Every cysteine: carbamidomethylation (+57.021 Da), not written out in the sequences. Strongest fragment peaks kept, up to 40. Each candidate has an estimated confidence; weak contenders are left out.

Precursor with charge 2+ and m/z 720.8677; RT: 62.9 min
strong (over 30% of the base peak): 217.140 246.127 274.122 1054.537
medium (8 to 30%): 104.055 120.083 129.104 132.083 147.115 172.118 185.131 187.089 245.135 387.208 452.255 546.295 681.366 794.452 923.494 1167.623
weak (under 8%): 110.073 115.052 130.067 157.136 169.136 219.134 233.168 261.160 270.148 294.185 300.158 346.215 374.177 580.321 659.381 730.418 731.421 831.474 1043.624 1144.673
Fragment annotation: 104.06 immonium M, 120.08 immonium F, 129.10 y(1)-18, 147.12 y(1), 246.13 a(2), 274.12 b(2), 294.19 y(2), 374.18 LME internal, 387.21 b(3), 452.26 y(4), 580.32 y(5), 681.37 y(6), 794.45 y(7), 923.49 y(8), 1054.54 y(9), 1167.62 y(10)
Call: SWLMELTQSAFK - high
Mods: none
Chemical formula: C66H101N15O19S
Monoisotopic mass: 1439.7119 Da
Share of listed intensity explained: 64%
Bond coverage: 9 of 11
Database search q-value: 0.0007
Source protein: Decarboxylating 6-phosphogluconate dehydrogenase (gnd, A0AAW8R7N4)
Protein positions: 215-226
Precursor neutral mass: 1439.721 Da
Order not fixed by the main ion series: S1-W2, S9-A10
Looks chimeric with: MLADIAVHDAAAFTALAEQAK, charge 3, m/z 719.71; its peaks: 245.14 b(2), 346.22 y(3), 546.30 y(5), 659.38 y(6), 730.42 y(7), 831.47 y(8)

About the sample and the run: Proteins were digested with trypsin. Mass spectrometer Q Exactive HF-X, fragmentation HCD.